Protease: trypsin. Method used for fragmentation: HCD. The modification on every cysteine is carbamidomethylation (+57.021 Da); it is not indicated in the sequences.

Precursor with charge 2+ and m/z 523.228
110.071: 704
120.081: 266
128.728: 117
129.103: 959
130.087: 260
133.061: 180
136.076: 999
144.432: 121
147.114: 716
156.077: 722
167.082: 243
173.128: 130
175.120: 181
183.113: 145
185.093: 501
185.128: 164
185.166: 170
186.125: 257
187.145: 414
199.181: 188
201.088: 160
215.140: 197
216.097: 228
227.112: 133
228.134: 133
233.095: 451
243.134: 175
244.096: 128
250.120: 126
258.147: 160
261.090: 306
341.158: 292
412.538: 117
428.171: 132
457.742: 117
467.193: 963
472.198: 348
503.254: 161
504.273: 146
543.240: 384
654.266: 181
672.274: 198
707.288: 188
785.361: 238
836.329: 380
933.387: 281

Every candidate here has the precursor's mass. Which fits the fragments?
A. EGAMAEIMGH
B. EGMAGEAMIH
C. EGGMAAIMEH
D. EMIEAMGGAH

Option D.

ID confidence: secure
Peak annotations:
imm(H): 110.071
y1: 156.077
y2: 227.112
a2: 233.095
b2: 261.090
y4: 341.158
y5: 472.198
y6: 543.240
y7-H2O: 654.266
y7: 672.274
y8: 785.361